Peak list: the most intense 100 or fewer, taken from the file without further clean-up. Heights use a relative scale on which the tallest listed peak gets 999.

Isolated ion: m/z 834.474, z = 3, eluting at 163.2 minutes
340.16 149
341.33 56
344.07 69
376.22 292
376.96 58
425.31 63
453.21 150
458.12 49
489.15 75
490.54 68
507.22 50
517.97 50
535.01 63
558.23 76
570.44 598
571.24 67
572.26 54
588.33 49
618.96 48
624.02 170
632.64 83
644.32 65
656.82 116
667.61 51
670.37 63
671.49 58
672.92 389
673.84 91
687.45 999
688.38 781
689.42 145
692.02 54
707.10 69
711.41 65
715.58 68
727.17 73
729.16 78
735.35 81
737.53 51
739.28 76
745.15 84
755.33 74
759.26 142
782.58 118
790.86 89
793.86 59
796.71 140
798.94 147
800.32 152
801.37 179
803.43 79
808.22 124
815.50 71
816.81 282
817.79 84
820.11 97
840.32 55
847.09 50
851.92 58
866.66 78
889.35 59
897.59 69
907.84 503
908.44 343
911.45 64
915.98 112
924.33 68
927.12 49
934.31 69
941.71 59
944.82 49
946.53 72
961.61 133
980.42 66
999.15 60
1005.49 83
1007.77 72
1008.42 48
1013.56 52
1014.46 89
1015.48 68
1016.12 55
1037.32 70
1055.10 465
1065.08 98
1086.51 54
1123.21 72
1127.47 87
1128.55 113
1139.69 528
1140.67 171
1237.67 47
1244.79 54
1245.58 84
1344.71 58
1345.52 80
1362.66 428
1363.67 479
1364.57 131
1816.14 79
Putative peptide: QLAEFVPLDYSVPIEIPTIK(tmt) - high, 90%
Modified residues: a TMT 6/10/11-plex tag on K20
Theoretical neutral mass: 2500.4032 Da
Matched intensity: 32%
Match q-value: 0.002
Protein: Large ribosomal subunit protein mL65 (MRPS30, Q9NP92)
Residues: 246-265
Taxon: Homo sapiens
Observed mass: 2500.400 Da
Peak labels:
376.22  y1
687.45  y4
1139.69  y8
570.44  y8^2+
745.15  y11^2+
1013.56  b9
632.64  b11^2+
1362.66  b12
908.44  b16^2+
782.58  y5-18
911.45  y6-18
1245.58  b11-18
1344.71  b12-18
672.92  b12-18^2+
1140.67  y8 M+1

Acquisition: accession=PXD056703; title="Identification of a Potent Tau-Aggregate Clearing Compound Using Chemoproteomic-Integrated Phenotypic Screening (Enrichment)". The biological source of the sample is Homo sapiens. For digestion, trypsin was used. Fragment spectra were generated by CID and measured on Orbitrap Fusion Lumos. Low-resolution MS/MS; allow 0.5 m/z on fragment masses.